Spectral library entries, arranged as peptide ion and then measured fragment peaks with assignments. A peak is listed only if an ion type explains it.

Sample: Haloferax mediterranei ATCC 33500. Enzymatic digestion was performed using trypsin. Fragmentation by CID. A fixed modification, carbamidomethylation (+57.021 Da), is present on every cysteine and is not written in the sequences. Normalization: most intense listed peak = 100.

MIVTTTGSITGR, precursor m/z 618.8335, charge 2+
(992.521 32) = y10
(893.462 42) = y9
(792.421 43) = y8
(691.372 24) = y7
(610.322 12) = parent-NH3++
(528.272 10) = b5-H2O
(487.768 15) = y10-H2O++
(446.268 10) = y4
(445.246 10) = b4
(344.195 11) = b3
(333.188 21) = y3
(245.130 93) = b2
(232.138 15) = y2
(217.134 100) = a2
(213.159 10) = internal-IV
(201.123 22) = internal-VT
(185.162 9) = internal-IV-CO
(175.118 10) = y1
(86.095 15) = L/I immonium
Assignment confidence: 0.99

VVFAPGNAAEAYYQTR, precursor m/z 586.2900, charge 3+
(930.432 25) = y7
(801.384 54) = y6
(756.401 23) = b8
(730.351 31) = y5
(685.370 14) = b7
(671.320 27) = y12++ M+1
(670.815 24) = y12++
(567.289 23) = y4
(540.242 19) = internal-PGNAAE
(417.244 21) = b4
(401.199 17) = y6++
(346.215 25) = b3
(201.085 21) = internal-AE
(199.144 66) = b2
(173.091 18) = internal-AE-CO
(171.148 100) = a2
(136.075 55) = Y immonium
(72.079 32) = V immonium
Assignment confidence: 0.99

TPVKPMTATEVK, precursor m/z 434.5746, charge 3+
(876.439 19) = y8
(600.838 36) = y11++
(552.302 17) = y10++
(505.300 16) = b5-H2O
(428.897 31) = parent-NH3+++
(426.263 17) = b4
(413.717 20) = b8++
(400.890 91) = y11+++
(246.177 17) = y2
(238.635 15) = y4++
(181.092 21) = b2-H2O
(171.112 32) = a2
(130.085 18) = y1-NH3
(84.080 35) = K-NH3 immonium
(74.059 100) = y1++
Assignment confidence: 0.99